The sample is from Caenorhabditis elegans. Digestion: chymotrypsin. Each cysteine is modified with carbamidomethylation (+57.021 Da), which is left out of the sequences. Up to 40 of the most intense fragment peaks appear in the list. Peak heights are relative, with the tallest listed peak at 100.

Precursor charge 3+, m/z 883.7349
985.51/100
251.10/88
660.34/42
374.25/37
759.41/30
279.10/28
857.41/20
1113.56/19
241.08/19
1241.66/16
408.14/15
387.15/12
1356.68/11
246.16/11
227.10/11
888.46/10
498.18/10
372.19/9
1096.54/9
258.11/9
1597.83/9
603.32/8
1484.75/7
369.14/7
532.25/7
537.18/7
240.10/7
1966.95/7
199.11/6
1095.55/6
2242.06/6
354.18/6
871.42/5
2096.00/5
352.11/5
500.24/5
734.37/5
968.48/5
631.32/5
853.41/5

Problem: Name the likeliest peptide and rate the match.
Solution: DYEEEQEEIQDKQPEVGGGDARK 99%

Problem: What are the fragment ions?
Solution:
internal PE-CO 199.11
internal PE 227.10
internal EQ-H2O 240.10
a2 251.10
internal EQ 258.11
b2 279.10
internal EEQ-H2O 369.14
internal QDK 372.19
y3 374.25
internal EEQ 387.15
b3 408.14
internal QDKQ 500.24
b4 537.18
y6 603.32
y7 660.34
y14-NH3++ 734.37
y8 759.41
y9 888.46
y10-NH3 968.48
y10 985.51
y11-H2O 1095.55
y11-NH3 1096.54
y11 1113.56
y12 1241.66
y13 1356.68
y14 1484.75
y15 1597.83
y18-NH3 1966.95
y19-NH3 2096.00
y20 2242.06

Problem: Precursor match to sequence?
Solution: Calculated m/z: 883.7352; error: -0.3 ppm.

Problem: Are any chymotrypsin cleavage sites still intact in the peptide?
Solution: The sequence shows 1: after Y2.

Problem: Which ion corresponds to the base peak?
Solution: The ion y10 accounts for m/z 985.51: the last 10 residues (PEVGGGDARK), charge 1+.